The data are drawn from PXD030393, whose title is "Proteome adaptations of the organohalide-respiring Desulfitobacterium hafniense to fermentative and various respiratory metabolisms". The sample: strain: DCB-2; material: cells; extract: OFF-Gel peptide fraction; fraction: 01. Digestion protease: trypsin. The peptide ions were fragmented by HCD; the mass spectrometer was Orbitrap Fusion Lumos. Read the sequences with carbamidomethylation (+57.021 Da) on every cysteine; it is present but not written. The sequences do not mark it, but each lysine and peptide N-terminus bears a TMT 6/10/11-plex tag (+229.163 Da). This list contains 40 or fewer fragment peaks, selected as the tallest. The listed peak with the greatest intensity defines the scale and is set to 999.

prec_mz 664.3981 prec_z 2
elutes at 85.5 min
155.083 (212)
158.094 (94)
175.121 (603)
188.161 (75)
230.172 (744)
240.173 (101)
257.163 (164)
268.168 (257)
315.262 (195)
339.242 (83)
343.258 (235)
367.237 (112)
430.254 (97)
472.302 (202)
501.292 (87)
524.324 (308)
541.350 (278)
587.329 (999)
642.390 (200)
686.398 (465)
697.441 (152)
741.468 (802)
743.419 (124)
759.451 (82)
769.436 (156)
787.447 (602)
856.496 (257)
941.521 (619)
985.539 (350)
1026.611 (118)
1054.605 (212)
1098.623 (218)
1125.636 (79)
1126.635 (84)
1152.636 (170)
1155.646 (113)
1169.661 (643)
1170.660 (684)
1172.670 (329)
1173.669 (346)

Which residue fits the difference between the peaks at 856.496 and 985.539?
Observed difference: 129.043. Matching residue: glutamate (E). Residue mass: 129.043.

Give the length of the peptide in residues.
Its length is 10 residues.

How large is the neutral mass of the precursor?
1326.782 Da, obtained as 2 × (m/z − 1.00728).

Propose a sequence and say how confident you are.
LEDVTPGIVR - 99%

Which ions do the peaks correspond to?
- 155.08: int PG
- 158.09: y1-NH3
- 175.12: y1
- 230.17: intact tag
- 257.16: y2-NH3
- 268.17: int PGI
- 315.26: a1
- 343.26: b1
- 367.24: int PGIV
- 472.30: b2
- 524.32: y5-NH3
- 541.35: y5
- 587.33: b3
- 686.40: b4
- 741.47: y7
- 759.45: a5
- 769.44: b5-H2O
- 787.45: b5
- 856.50: y8
- 941.52: b7
- 985.54: y9
- 1026.61: a8
- 1054.61: b8

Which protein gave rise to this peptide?
Metalloenzyme domain protein (Dhaf_0228, B8G0M7), residues 287 to 296.

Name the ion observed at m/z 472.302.
m/z 472.302 is identified as b2, representing the first 2 residues (LE), charge 1+.